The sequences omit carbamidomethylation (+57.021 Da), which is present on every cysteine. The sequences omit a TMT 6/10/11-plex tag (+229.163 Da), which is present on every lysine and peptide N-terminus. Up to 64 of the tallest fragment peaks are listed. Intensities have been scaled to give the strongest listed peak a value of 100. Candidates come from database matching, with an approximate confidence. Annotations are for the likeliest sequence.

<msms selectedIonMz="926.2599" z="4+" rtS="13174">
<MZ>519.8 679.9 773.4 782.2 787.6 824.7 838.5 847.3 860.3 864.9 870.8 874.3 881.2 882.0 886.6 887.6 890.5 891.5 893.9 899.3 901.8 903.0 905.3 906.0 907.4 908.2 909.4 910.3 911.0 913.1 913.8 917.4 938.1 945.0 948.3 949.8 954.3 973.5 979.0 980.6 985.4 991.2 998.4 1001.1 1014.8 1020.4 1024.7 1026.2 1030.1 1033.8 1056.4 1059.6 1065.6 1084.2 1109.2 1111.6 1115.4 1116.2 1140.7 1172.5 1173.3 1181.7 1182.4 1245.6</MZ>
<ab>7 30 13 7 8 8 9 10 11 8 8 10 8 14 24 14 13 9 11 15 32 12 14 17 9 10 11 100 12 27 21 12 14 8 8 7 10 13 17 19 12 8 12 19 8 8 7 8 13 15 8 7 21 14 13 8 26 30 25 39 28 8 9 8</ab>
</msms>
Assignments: 773.4 b5; 782.2 y18+++; 881.2 y11++; 886.6 b6; 887.6 b6 isotope; 907.4 b16++; 945.0 y13++; 973.5 b7; 980.6 y14++; 1065.6 y16++ or y7-NH3; 1116.2 y17++; 1172.5 y18++
Best match: EPLFGISTGNIITGLAAGAKSYKM(+15.99)SMANR
Conf.: low, 45%
Alternative assignments: EPLFGISTGNIITGLAAGAKSYKMSM(+15.99)ANR (low, 45%)
Too few site-determining ions to place the modification firmly.
From protein: Carbamoyl-phosphate synthase [ammonia], mitochondrial (Cps1, P07756); Species: Rattus norvegicus

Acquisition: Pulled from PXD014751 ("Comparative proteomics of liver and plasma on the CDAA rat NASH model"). Sample species: Rattus norvegicus. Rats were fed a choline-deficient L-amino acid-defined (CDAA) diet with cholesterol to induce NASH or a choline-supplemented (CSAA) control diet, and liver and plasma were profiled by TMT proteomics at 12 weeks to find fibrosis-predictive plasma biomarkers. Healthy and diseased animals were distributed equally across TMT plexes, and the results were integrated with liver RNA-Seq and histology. Digestion was done with trypsin. The spectra come from Orbitrap Fusion Lumos, and fragmentation was by CID. Fragment tolerance: 0.5 m/z.